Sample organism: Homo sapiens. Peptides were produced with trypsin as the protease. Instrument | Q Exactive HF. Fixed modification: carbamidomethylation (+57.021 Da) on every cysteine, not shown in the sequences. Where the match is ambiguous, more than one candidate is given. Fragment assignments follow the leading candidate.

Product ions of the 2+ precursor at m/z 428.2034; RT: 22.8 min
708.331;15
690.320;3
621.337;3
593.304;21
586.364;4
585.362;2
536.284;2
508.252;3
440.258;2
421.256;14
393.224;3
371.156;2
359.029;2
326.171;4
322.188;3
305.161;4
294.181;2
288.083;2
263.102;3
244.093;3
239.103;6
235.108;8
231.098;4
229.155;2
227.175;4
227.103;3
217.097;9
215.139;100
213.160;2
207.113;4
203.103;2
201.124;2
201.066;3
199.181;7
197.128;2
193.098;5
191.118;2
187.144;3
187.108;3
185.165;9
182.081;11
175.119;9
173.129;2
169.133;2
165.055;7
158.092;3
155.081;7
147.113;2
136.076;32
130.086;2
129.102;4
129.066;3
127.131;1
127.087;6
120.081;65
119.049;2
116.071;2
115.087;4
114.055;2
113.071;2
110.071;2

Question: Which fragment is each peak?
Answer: y1 (175.119) | y2 (322.188) | y3 (421.256) | y4 (536.284) | y5 (593.304) | y6 (708.331) | b2 (263.102) | y1-17 (158.092) | y2-17 (305.161) | y6-18 (690.320) | a2 (235.108) | int(DGD) (288.083) | imm(F) (120.081)

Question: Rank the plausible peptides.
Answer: FDGDVFR (almost certain, 99%)

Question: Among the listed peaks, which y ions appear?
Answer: y1, y2, y3, y4, y5 and y6.